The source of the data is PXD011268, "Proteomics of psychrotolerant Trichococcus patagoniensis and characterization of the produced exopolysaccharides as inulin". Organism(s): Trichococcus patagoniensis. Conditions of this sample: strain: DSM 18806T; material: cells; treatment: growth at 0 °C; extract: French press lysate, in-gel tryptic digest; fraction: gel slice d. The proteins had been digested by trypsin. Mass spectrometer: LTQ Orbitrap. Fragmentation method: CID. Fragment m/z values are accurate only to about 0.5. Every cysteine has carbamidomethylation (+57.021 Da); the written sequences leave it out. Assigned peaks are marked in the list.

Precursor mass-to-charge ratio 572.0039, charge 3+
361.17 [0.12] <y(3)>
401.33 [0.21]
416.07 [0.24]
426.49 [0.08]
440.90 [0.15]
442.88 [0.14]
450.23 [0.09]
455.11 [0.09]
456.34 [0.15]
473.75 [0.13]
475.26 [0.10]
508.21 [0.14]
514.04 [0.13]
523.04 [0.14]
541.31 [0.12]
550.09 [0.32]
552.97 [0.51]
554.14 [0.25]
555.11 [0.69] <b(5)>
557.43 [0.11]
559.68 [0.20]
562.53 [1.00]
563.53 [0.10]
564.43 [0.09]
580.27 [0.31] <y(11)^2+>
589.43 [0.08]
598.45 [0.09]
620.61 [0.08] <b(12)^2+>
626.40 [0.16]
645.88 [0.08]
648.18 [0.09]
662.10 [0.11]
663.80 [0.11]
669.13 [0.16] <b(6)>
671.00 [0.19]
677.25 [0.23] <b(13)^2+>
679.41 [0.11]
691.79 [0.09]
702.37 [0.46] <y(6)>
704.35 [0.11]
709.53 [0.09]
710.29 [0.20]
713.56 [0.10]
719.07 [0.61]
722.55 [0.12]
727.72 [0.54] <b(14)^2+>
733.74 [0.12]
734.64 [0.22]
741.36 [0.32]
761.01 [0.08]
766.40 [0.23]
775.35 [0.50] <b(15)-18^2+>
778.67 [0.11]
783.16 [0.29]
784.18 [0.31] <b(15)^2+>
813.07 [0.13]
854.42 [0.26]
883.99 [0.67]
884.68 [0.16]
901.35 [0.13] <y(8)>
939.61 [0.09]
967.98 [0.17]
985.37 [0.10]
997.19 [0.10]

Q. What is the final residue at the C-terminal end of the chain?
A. K (lysine).

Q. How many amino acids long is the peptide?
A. Number of residues: 16.

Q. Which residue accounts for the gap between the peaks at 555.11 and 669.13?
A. The two peaks differ by 114.02; this matches asparagine (N), residue mass 114.04.

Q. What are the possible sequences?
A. LRVADNSGAKEVLTIK (high, 99%)

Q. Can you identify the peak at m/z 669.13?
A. m/z 669.13 is identified as b(6), representing the first 6 residues (LRVADN), charge 1+.